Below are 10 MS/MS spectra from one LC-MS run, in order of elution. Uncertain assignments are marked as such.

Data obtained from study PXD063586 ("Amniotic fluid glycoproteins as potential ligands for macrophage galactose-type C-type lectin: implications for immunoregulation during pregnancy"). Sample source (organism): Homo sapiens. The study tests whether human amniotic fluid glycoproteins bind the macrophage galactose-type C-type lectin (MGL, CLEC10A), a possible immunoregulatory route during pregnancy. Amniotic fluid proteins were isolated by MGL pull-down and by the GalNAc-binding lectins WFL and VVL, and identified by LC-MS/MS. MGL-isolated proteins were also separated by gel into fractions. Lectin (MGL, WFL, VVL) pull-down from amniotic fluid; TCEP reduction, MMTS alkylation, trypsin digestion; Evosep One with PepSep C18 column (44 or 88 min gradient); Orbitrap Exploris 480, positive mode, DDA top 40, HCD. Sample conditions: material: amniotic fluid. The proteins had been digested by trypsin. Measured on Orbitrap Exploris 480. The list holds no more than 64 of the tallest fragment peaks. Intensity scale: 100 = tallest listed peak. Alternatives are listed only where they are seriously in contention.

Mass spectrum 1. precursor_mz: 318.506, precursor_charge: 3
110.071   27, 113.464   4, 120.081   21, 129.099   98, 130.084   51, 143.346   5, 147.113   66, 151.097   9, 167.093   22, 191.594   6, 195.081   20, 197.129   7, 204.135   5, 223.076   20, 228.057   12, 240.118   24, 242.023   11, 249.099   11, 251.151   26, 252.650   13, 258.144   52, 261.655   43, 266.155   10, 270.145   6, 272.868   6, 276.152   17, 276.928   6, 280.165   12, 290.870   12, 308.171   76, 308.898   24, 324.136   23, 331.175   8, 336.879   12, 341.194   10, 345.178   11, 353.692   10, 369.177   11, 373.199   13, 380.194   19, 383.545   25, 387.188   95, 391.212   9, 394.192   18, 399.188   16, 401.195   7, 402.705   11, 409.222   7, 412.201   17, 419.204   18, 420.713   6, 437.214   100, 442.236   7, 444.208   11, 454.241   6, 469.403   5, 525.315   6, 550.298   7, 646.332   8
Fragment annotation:
110.071 → immonium H
130.084 → y1-NH3
147.113 → y1
258.144 → y2-H2O
276.152 → y2
308.171 → b2
387.188 → y3-NH3
409.222 → a3
412.201 → y6-NH3++
419.204 → b3-H2O
420.713 → y6++
437.214 → b3
550.298 → b4
646.332 → y5
Match: LH[Carbamidomethyl]ELQEK - 65%; else [Carbamidomethyl]-LHELQEK - 5%
The site of the modification is ambiguous.

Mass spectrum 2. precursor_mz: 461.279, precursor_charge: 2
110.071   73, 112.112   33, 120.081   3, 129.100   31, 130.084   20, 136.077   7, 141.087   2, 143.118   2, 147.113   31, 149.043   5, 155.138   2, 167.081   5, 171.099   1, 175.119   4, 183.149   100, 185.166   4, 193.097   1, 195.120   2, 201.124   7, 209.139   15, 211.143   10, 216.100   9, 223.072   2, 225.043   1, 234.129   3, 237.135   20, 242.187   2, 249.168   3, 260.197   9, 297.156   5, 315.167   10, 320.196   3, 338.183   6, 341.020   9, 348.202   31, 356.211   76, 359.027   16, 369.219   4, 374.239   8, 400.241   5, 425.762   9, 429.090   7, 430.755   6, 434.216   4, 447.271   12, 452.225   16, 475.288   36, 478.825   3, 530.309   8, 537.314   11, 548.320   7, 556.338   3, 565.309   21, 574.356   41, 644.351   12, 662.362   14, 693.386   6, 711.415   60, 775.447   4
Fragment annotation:
110.071 → immonium H
147.113 → y1
183.149 → a2
201.124 → internal VT
209.139 → internal HV-CO
211.143 → b2
237.135 → internal HV
242.187 → y2-H2O
260.197 → y2
297.156 → internal VTN-H2O
315.167 → internal VTN
338.183 → internal HVT
348.202 → b3
356.211 → y6++
374.239 → y3
447.271 → b4
452.225 → internal HVTN
475.288 → y4
530.309 → b5-H2O
548.320 → b5
574.356 → y5
644.351 → b6-H2O
662.362 → b6
711.415 → y6
775.447 → b7
Match: [Delta:H(2)C(2)]-ALHVTNIK - 75%

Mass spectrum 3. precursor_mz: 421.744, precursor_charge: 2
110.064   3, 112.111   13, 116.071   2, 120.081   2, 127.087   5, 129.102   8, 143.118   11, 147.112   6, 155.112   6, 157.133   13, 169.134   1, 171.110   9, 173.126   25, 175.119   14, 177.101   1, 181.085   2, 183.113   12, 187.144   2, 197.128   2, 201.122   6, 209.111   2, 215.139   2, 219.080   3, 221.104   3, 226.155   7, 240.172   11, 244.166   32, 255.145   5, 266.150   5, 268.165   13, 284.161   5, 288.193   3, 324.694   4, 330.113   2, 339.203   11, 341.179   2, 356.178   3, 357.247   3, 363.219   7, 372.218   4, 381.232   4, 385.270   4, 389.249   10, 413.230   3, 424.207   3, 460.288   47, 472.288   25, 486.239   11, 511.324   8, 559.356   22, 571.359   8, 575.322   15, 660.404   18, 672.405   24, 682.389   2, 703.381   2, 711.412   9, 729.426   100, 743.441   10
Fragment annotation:
112.111 → a1
129.102 → y1-H2O
147.112 → y1
226.155 → y2-H2O
240.172 → a2
244.166 → y2
268.165 → b2
339.203 → b3
357.247 → y3
413.230 → precursor-NH3++
486.239 → b4
511.324 → y5-CH4SO
575.322 → y5
703.381 → y6
Match: [Delta:H(2)C(2)]-IQAM[Oxidation]IPK - 90%
Modified residues: an acetaldehyde adduct on the N-terminus and oxidation on M4; Calculated mass: 841.4732 Da; Protein's organism: Homo sapiens

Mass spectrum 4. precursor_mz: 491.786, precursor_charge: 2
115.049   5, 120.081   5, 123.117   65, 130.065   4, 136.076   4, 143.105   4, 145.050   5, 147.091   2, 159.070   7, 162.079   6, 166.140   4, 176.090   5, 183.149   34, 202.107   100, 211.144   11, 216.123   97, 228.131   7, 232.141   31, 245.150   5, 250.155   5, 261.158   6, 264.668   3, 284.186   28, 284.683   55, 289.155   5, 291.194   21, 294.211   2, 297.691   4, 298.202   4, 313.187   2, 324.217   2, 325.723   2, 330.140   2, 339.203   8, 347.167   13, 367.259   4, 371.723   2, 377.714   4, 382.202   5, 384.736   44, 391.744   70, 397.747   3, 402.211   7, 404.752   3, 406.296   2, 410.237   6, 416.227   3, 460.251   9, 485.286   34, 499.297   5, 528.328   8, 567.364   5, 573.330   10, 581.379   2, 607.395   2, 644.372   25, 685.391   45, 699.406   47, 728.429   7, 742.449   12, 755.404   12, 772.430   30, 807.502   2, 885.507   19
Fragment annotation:
183.149 → a2
211.144 → b2
232.141 → y2
313.187 → internal LQA
330.140 → y3-NH3
339.203 → b3
347.167 → y3
377.714 → y7-H2O++
410.237 → b4
460.251 → y4
573.330 → y5
644.372 → y6
755.404 → y7-NH3
772.430 → y7
885.507 → y8
Match: PLQALLDGR - 99%
Modified residues: none; Calculated mass: 981.5607 Da; Protein's organism: Homo sapiens

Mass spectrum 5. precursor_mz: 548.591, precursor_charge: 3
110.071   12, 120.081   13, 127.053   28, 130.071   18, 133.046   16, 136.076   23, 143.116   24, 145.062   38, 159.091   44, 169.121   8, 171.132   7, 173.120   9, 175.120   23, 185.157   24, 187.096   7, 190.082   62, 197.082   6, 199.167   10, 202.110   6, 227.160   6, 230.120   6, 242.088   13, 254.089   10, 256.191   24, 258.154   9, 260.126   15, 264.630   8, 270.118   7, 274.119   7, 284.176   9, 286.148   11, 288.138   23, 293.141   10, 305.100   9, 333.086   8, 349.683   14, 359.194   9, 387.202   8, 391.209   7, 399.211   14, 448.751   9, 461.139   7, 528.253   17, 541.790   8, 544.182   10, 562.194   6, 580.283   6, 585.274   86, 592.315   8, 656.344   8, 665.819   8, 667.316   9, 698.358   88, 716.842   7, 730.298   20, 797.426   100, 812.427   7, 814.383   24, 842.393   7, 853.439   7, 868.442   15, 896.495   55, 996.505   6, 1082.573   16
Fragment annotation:
110.071 → immonium H
145.062 → a1
159.091 → immonium W
175.120 → y1
187.096 → y3-H2O++
264.630 → y4++
286.148 → y2-H2O
293.141 → y5++
333.086 → b2
349.683 → y6++
387.202 → internal TWV
448.751 → y8++
528.253 → y4
541.790 → y9++
544.182 → b5-H2O
562.194 → b5
585.274 → y5
592.315 → y10++
656.344 → y12++
698.358 → y6
797.426 → y7
896.495 → y8
1082.573 → y9
Match: [Carbamidomethyl]-DC[Carbamidomethyl]GATWVVLGHSER - 60%; else D[Carbamidomethyl]C[Carbamidomethyl]GATWVVLGHSER - 15%
The site of the modification is ambiguous.

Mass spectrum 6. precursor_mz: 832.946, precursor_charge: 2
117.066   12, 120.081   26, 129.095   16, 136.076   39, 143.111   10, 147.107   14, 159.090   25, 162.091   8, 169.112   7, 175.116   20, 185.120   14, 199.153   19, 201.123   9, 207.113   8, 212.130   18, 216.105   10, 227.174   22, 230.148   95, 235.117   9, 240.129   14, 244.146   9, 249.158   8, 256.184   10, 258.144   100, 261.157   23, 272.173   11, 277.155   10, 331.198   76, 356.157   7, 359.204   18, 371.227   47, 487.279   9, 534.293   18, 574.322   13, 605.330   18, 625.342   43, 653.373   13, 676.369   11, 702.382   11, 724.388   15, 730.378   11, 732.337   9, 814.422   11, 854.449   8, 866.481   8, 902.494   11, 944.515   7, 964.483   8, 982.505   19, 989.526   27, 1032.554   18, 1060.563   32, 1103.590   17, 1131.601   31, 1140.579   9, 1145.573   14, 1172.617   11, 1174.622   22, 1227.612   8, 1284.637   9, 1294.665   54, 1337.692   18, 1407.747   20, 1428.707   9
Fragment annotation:
117.066 → a1
136.076 → immonium Y
201.123 → internal SL
227.174 → internal LI
230.148 → a2
249.158 → internal IY-CO
258.144 → b2
277.155 → internal IY
331.198 → y3
371.227 → b3
534.293 → b4
574.322 → y6
605.330 → b5
676.369 → b6
702.382 → y7
902.494 → y9
989.526 → y10
1060.563 → y11
1131.601 → y12
1294.665 → y13
1407.747 → y14
Match: [Carbamidomethyl]-SLIYAASSLQSGVPSK - 75%

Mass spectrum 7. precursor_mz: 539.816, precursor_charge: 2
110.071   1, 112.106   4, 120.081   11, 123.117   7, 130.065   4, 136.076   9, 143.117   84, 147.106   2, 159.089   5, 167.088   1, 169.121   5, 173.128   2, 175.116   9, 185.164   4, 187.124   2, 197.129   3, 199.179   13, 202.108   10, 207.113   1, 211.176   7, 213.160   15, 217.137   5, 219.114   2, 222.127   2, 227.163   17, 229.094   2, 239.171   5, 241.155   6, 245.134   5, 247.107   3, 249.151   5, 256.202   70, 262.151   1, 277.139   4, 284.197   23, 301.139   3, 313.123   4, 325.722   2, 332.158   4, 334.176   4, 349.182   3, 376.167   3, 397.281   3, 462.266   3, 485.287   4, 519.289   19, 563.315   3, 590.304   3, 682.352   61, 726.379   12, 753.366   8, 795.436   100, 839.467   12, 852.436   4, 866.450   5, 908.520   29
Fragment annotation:
136.076 → immonium Y
143.117 → a2
256.202 → a3
284.197 → b3
397.281 → b4
682.352 → y5
795.436 → y6
908.520 → y7
Match: LGLLSYKD[Methyl]R - 70%; else LGLLSYK[Methyl]DR - 15%
The site of the modification is ambiguous.
Protein's organism: Homo sapiens

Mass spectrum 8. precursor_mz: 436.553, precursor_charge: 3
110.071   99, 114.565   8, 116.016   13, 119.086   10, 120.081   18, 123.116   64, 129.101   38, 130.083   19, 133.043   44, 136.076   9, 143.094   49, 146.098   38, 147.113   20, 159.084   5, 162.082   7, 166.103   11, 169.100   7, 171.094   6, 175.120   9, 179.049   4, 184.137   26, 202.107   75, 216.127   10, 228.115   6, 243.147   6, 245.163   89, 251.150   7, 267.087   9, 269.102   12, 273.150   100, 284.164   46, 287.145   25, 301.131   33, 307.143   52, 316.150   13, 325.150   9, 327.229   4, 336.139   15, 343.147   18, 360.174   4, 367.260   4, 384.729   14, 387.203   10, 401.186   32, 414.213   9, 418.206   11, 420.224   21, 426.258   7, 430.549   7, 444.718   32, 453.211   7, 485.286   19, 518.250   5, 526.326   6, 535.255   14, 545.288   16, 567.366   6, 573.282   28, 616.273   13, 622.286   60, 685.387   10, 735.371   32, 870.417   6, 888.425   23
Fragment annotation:
110.071 → immonium H
120.081 → immonium F
129.101 → y1-H2O
133.043 → immonium C(cam)
136.076 → immonium Y
146.098 → a1
147.113 → y1
245.163 → a2
251.150 → internal HL
287.145 → b4++
301.131 → internal YH
307.143 → y2
316.150 → internal LSD
387.203 → b6++
414.213 → internal YHL
420.224 → y3
430.549 → precursor-H2O+++
444.718 → b7++
453.211 → internal HLSD
518.250 → y8++
535.255 → y4
545.288 → a4
573.282 → b4
622.286 → y5
735.371 → y6
870.417 → b7-H2O
888.425 → b7
Match: [Delta:H(2)C(2)]-FVYHLSDLC[Carbamidomethyl]K - 80%

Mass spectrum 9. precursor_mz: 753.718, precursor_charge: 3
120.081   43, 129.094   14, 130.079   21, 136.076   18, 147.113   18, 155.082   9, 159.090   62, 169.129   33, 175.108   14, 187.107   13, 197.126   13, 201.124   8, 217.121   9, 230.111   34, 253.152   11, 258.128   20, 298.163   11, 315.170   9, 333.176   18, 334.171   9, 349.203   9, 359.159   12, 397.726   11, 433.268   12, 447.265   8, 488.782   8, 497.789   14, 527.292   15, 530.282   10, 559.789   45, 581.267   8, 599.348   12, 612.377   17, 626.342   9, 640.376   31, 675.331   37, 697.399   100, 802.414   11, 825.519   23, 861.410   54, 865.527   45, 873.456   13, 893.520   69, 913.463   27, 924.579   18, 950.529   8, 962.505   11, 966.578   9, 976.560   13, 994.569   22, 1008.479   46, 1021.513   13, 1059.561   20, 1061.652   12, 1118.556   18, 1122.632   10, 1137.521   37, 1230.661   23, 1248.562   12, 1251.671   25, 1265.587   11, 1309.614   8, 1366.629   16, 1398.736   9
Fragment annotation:
120.081 → immonium F
147.113 → y1
155.082 → internal GP
159.090 → immonium W
197.126 → internal PV
201.124 → internal VT
230.111 → internal TQ
315.170 → y2-H2O
333.176 → y2
349.203 → b6++
359.159 → internal TQE
397.726 → b7++
447.265 → b8++
488.782 → b9-H2O++
497.789 → b9++
527.292 → b4
626.342 → b11++
640.376 → b5
675.331 → y5
697.399 → b6
861.410 → y6
865.527 → a8
893.520 → b8
966.578 → a9
976.560 → b9-H2O
994.569 → b9
1008.479 → y7
1122.632 → b10
1137.521 → y8
1248.562 → y9-NH3
1251.671 → b11
1265.587 → y9
1366.629 → y10
1398.736 → b12
Match: LREQLGPVTQEFWDNLE[Carbamidomethyl]K - 65%; else LREQLGPVTQEFWDNLEK[Carbamidomethyl] - 10%
The site of the modification is ambiguous.

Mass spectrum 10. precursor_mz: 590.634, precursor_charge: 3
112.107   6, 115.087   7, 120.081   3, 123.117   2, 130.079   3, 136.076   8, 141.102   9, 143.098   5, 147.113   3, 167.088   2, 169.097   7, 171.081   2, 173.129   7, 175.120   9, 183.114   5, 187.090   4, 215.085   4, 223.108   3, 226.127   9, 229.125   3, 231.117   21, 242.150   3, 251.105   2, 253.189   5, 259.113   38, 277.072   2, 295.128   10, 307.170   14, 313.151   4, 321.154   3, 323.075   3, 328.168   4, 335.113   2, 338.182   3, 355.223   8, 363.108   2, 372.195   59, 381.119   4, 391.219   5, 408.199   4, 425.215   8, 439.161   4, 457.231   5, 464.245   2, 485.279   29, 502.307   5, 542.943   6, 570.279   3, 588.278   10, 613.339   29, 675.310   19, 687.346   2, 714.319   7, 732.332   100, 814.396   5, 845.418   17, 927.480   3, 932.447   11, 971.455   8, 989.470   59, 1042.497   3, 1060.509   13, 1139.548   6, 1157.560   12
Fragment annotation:
136.076 → immonium Y
141.102 → internal PA-CO
169.097 → internal PA
175.120 → y1
223.108 → internal SY-CO
231.117 → a2
242.150 → internal LQ
251.105 → internal SY
259.113 → b2
313.151 → internal PAGS
321.154 → y2-NH3
338.182 → y2
372.195 → b3
425.215 → y3
485.279 → b4
570.279 → y11-H2O++
588.278 → y4
613.339 → b5
675.310 → y5
714.319 → y6-H2O
732.332 → y6
845.418 → y7
932.447 → y8
971.455 → y9-H2O
989.470 → y9
1042.497 → y10-H2O
1060.509 → y10
1139.548 → y11-H2O
1157.560 → y11
Match: [Delta:H(2)C(2)]-TMLLQPAGSLGSYSYR - 85%
Modified residues: an acetaldehyde adduct on the N-terminus; Calculated mass: 1768.8818 Da; Protein's organism: Homo sapiens